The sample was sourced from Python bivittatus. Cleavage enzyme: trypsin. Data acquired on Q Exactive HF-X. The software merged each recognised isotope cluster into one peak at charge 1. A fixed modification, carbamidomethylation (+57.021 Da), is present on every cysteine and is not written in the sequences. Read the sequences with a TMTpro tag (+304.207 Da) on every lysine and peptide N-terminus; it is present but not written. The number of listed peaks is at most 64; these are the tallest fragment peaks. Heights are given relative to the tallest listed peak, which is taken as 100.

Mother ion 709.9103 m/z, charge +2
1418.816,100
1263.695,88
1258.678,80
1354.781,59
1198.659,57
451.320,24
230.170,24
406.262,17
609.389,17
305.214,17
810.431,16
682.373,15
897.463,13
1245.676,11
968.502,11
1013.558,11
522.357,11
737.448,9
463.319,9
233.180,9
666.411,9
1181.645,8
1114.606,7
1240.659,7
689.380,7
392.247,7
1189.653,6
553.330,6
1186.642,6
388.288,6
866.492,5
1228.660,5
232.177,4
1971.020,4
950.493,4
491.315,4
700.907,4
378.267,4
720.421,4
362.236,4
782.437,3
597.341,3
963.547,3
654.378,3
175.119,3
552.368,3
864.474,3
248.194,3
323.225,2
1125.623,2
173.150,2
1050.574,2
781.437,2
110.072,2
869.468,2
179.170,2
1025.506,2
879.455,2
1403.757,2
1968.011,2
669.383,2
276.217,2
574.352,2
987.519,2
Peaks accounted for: y1 +K (451.32), y2 +A (522.36), y3 +S (609.39), y4 +Q (737.45), y5 +E (866.49), y6 +F (1013.56), b1 +T (406.26), b2 +F (553.33), b3 +E (682.37), b4 +Q (810.43), b5 +S (897.46), b6 +A (968.50), y4-NH3 (720.42), b5-H2O (879.46), b6-H2O (950.49), a1 (378.27), a3 (654.38), a4 (782.44), a5 (869.47), precursor-H2O(2+) (700.91), precursor (1418.82), cleaved tag (305.21)
Candidates:
1. TFEQSAK - high
Modifications: only the fixed ones
Formula: C51[13C]14H105N11[15N]4O19
From protein: Signal recognition particle receptor subunit alpha (SRPRA, A0A9F2NNY0)
Order not fixed by the main ion series: none